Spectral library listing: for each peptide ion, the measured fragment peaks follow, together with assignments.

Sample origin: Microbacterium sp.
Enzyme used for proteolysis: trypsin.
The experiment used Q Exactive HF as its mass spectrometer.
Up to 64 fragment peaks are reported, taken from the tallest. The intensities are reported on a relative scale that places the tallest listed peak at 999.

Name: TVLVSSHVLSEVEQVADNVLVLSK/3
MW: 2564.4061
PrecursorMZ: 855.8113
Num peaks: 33
200.139 76
201.123 737 b2
213.160 77 internal VL
217.081 102 internal SE
229.119 112 internal EV
234.145 620 y2
240.098 307 internal EQ-H2O
258.109 128 internal EQ
306.038 68
314.208 261 b3
347.230 634 y3
357.177 110 internal VEQ
446.298 301 y4
513.266 89
524.281 72
541.293 73
559.383 288 y5
610.273 83
658.455 72 y6
725.424 81
823.469 314 b8
887.519 340 y8
936.552 372 b9
937.544 86
958.556 999 y9
1023.586 123 b10
1057.629 298 y10
1134.618 232 b11-H2O
1152.625 516 b11
1185.677 118 y11
1251.688 362 b12
1380.735 219 b13
1508.823 107
Confidence in the match: 0.99